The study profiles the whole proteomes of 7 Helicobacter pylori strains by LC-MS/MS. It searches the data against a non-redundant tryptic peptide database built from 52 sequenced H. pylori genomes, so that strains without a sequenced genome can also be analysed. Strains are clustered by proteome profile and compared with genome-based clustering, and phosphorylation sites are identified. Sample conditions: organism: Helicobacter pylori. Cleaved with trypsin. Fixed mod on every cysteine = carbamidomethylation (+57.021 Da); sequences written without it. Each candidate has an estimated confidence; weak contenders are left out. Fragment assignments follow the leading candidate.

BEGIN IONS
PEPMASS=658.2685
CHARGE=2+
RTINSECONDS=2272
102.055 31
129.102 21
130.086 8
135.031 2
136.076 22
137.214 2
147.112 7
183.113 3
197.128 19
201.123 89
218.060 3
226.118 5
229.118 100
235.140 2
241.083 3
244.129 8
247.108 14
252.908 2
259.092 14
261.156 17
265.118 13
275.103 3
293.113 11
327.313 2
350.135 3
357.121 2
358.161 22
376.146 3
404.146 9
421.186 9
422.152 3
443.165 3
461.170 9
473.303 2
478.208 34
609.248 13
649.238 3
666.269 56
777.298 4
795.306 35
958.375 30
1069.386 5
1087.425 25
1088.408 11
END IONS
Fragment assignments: y1 at 147.112 | y2 at 261.156 | y3 at 421.186 | y4 at 478.208 | y5 at 609.248 | y6 at 666.269 | y7 at 795.306 | y8 at 958.375 | y9 at 1087.425 | b2 at 229.118 | b3 at 358.161 | y1-H2O at 129.102 | y1-NH3 at 130.086 | y2-NH3 at 244.129 | y6-NH3 at 649.238 | y7-H2O at 777.298 | a2 at 201.123 | internal GC at 218.060 | internal EE-H2O at 241.083 | internal EE at 259.092 | internal EY-CO at 265.118 | internal EY-H2O at 275.103 | internal EY at 293.113 | internal YEG at 350.135 | internal EEY-H2O at 404.146 | internal EEY at 422.152 | Imm-E at 102.055 | Imm-Y at 136.076
Ranked matches: {"VEEYEGMGCNK": "99%"}
Modifications: only the fixed ones
Formula: C53H82N14O21S2
Theoretical neutral mass: 1314.5220 Da
Share of listed intensity explained: 88%
Bonds covered: 9 of 10
Order taken from the database: V1-E2